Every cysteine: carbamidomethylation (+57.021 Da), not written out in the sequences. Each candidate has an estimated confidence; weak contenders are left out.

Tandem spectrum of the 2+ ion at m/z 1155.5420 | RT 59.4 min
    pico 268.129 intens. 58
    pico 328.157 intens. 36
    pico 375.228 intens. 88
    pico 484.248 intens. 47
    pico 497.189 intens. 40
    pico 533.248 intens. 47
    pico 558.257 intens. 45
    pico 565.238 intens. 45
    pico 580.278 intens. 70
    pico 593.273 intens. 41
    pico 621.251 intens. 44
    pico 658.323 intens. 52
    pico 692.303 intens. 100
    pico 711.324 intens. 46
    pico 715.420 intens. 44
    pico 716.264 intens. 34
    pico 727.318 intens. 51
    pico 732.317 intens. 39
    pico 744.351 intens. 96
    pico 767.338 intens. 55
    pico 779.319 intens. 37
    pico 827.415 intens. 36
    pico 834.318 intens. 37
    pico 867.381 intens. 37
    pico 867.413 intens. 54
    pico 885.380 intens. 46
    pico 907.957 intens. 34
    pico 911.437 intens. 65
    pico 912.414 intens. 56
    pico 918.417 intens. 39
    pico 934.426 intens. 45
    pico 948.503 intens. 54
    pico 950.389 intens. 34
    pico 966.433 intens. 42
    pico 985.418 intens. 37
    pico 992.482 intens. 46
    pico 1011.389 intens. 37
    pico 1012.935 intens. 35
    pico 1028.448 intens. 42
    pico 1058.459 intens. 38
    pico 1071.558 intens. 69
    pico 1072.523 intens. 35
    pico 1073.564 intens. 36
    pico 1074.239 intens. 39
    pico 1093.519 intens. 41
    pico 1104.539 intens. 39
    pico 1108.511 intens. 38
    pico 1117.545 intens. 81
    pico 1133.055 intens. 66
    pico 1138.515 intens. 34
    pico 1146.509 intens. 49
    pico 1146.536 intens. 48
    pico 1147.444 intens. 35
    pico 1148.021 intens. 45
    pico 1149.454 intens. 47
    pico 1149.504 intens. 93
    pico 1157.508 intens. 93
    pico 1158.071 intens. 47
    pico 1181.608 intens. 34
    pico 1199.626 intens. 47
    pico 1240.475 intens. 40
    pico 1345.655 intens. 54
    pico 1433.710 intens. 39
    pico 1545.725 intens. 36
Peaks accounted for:
y4: 580.278
y7 +TTE: 911.437
y15(2+): 907.957
b7: 767.338
b9 +YQ: 1058.459
b6-H2O: 692.303
parent-H2O(2+): 1146.536
Top hit: ACYTLTGYQIDITTENQYR (low); else DFSPSSAKRQQETAAAETETR (very low)
More than one peptide fits the precursor and some of the fragments.
Precursor neutral mass: 2309.069 Da

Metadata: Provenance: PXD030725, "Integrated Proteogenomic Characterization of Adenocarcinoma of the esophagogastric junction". The sample originates from Homo sapiens. Sample details: material: esophagogastric junction tissue. Digest: trypsin. Instrument: autoflex.